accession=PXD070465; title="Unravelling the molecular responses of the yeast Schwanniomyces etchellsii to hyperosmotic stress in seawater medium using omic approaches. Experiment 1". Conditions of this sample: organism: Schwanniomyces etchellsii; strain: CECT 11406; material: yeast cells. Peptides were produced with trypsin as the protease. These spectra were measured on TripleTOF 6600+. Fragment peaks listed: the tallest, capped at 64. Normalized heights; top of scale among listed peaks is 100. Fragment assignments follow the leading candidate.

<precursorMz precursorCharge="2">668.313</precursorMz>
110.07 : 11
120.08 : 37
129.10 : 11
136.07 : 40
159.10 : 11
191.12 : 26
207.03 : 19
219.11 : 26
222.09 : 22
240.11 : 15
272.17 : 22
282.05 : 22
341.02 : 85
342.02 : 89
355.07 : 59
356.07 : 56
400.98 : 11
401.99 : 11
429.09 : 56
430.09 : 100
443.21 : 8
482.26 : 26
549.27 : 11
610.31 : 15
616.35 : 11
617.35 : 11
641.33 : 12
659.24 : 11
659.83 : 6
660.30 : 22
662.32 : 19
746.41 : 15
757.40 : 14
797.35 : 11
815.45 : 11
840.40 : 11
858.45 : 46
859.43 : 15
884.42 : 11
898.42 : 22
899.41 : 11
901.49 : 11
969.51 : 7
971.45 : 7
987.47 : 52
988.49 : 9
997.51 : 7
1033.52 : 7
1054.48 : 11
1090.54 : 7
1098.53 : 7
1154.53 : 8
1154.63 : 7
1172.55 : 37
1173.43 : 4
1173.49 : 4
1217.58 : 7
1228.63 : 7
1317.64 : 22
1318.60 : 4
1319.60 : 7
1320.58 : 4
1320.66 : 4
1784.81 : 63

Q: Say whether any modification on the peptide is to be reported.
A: The answer is no.

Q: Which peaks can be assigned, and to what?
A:
y4	482.26
y5	610.31
y6	757.40
y7	858.45
y8	987.47
y10	1172.55
y9-NH3	1098.53
y9-H2O(2+)	549.27
y10-H2O	1154.53
imm F	120.08
imm Y	136.07

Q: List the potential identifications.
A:
  YGQETFQSFTK	99%

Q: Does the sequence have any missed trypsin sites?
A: Count: 0.